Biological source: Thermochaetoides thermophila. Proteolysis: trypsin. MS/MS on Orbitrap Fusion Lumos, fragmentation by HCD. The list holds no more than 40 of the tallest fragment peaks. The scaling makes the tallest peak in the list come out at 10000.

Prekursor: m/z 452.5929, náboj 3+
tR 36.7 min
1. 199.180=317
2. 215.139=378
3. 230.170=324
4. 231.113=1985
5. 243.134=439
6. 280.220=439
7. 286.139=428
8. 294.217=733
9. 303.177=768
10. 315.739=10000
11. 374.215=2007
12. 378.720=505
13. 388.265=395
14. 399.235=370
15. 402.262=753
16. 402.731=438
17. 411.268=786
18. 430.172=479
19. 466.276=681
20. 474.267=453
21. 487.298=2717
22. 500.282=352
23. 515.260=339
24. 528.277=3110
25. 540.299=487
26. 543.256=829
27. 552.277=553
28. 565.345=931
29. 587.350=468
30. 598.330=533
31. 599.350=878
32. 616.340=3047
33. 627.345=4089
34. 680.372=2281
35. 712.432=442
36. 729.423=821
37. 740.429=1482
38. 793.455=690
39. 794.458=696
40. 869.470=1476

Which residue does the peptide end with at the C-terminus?
R (arginine).

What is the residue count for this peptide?
Residue count: 11.

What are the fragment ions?
m/z 303.177: y2 +QR
m/z 374.215: y3 +A
m/z 487.298: y4 +L
m/z 616.340: y5 +E
m/z 729.423: y6 +L
m/z 399.235: b3 +RLE
m/z 528.277: b4 +E
m/z 627.345: b5 +V
m/z 740.429: b6 +L
m/z 869.470: b7 +E
m/z 598.330: y5-H2O
m/z 500.282: a4
m/z 599.350: a5
m/z 712.432: a6
m/z 215.139: internal-LE-CO
m/z 243.134: internal-LE

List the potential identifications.
RLEEVLELAQR (prob. 0.99)

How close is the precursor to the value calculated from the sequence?
The error is 0.0 ppm relative to the theoretical m/z of 452.5929.

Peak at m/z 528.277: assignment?
The peak at m/z 528.277 is assigned to b4, which represents the first 4 residues (RLEE), charge 1+.